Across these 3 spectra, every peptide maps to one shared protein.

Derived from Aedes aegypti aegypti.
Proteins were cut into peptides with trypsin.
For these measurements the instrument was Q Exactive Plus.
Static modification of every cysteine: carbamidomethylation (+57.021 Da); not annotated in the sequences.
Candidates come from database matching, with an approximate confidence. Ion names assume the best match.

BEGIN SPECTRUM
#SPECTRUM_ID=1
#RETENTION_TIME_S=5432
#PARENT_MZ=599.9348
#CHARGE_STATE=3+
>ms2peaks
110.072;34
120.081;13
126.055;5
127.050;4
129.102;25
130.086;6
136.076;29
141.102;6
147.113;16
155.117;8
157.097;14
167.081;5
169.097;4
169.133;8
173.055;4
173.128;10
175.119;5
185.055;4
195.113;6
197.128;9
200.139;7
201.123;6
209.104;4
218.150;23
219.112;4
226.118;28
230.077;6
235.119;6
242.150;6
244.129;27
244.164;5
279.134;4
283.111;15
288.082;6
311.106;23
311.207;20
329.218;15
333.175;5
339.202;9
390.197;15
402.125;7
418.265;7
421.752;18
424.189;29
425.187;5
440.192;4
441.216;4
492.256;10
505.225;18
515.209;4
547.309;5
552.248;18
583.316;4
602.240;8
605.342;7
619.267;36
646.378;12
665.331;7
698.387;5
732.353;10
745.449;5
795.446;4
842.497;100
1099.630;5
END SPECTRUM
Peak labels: y1-H2O 129.102 | y1-NH3 130.086 | Imm-Y 136.076 | y1 147.113 | y2-H2O 200.139 | y2-NH3 201.123 | y2 218.150 | a2 283.111 | int(GDD) 288.082 | b2 311.106 | y3 333.175 | y4 390.197 | int(GDDN) 402.125 | b3 424.189 | y5 505.225 | b4 552.248 | y6-NH3 602.240 | y6 619.267 | b5 665.331 | y7 732.353
Putative peptide: M(+15.99)YIQLGDDNLNDGDAK
P(correct): 99%

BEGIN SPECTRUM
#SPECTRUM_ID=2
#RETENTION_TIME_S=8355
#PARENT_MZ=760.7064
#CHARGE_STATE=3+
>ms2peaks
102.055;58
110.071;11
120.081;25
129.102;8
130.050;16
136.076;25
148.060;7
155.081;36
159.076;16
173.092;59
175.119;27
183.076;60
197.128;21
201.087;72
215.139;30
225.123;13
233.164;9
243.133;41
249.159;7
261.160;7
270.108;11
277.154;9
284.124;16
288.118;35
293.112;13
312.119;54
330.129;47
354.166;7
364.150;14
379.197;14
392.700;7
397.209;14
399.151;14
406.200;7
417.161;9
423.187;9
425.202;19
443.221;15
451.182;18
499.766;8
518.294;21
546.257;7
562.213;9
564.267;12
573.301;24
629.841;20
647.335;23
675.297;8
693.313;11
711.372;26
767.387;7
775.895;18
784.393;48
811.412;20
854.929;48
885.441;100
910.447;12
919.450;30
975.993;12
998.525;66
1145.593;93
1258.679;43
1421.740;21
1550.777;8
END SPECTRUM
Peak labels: a1 102.055 | Imm-H 110.071 | Imm-F 120.081 | Imm-Y 136.076 | int(SA) 159.076 | a2 173.092 | y1 175.119 | b2-H2O 183.076 | int(IT-H2O) 197.128 | b2 201.087 | int(IT) 215.139 | int(EL-H2O) 225.123 | int(LF-CO) 233.164 | int(EL) 243.133 | int(YL-CO) 249.159 | int(LF) 261.160 | int(ESA-H2O) 270.108 | int(YL) 277.154 | int(ESA) 288.118 | int(EY) 293.112 | b3-H2O 312.119 | b3 330.129 | int(AEY) 364.150 | y6++ 392.700 | int(ESAE) 417.161 | b4-H2O 425.202 | int(SAEY) 451.182 | y8++ 499.766 | y4 518.294 | y9++ 573.301 | y10++ 629.841 | y5 647.335 | y11++ 711.372 | y12-NH3++ 767.387 | y12++ 775.895 | y6 784.393 | y13++ 811.412 | y14++ 854.929 | y7 885.441 | y15-H2O++ 910.447 | y15++ 919.450 | y16++ 975.993 | y8 998.525 | y9 1145.593 | y10 1258.679 | y11 1421.740 | y12 1550.777
Putative peptide: EAELESAEYLFITHETLER
P(correct): 99%

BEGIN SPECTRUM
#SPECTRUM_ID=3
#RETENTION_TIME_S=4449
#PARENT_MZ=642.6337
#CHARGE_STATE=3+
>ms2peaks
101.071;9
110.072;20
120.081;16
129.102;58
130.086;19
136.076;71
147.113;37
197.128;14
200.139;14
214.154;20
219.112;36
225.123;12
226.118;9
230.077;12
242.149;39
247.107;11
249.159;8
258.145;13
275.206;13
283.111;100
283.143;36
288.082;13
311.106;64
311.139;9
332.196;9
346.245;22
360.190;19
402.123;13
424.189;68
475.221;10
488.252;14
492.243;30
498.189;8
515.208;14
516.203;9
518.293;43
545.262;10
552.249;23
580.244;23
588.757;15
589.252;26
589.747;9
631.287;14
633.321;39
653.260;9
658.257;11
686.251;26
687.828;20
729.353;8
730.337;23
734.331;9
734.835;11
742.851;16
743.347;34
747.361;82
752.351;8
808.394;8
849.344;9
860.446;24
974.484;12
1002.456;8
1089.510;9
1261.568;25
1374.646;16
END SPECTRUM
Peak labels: Imm-Q 101.071 | y1-H2O 129.102 | y1-NH3 130.086 | Imm-Y 136.076 | y1 147.113 | int(AK) 200.139 | int(IQ-CO) 214.154 | int(DN) 230.077 | int(IQ) 242.149 | b2-CH4SO 247.107 | y2 275.206 | a2 283.111 | int(GDD) 288.082 | b2 311.106 | y3 346.245 | b3-CH4SO 360.190 | int(GDDN) 402.123 | b3 424.189 | b4-CH4SO 488.252 | y5 518.293 | y10++ 545.262 | b4 552.249 | y12++ 631.287 | y6 633.321 | y13++ 687.828 | y7-H2O 729.353 | y7-NH3 730.337 | y14-H2O++ 742.851 | y14-NH3++ 743.347 | y7 747.361 | y15++ 808.394 | y8 860.446 | y9 974.484 | b9-CH4SO 1002.456 | y10 1089.510 | y12 1261.568 | y13 1374.646
Putative peptide: M(+15.99)YIQLGDDNLNDGDAKK
P(correct): 99%

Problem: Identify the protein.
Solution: AAEL000318-PA (AaeL_AAEL000318, Q17PF6).

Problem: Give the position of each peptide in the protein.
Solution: EAELESAEYLFITHETLER (33-51), MYIQLGDDNLNDGDAK (211-226), MYIQLGDDNLNDGDAKK (211-227).

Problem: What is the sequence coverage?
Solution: That is 36 of 294 residues, so 12%.